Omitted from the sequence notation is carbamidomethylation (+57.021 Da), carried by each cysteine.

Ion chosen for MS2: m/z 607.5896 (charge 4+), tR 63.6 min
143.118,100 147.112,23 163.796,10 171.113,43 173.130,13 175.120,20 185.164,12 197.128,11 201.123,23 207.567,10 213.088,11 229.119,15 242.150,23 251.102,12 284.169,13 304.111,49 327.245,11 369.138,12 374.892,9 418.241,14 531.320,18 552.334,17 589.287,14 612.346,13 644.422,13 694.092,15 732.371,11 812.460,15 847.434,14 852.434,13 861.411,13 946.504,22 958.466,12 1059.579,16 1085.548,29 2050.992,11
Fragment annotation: 147.112 y1; 284.169 y2; 612.346 y5; 812.460 y7; 1085.548 y10; 171.113 b2; 242.150 b3; 143.118 a2; 304.111 int. TDS
Potential peptides:
1. GLAIQHPATQVLIGTDSITNLHK (0.90)
PTMs: none; Error: +0.5 ppm; Explained intensity: 45%; Bond coverage: 7 of 22; Species: Bos taurus; Precursor neutral mass: 2426.329 Da; Order not shown by the fragments: G1-L2, I4-I13, G14-D16, S17-I18, T19-L21

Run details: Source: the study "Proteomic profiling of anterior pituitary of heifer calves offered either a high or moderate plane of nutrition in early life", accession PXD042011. The biological material was derived from Bos taurus. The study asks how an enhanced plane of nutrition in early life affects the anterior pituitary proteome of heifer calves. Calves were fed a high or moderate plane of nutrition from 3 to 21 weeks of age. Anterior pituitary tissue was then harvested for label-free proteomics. Protease for the digest: trypsin. MS instrument: Q Exactive HF | fragmentation: HCD.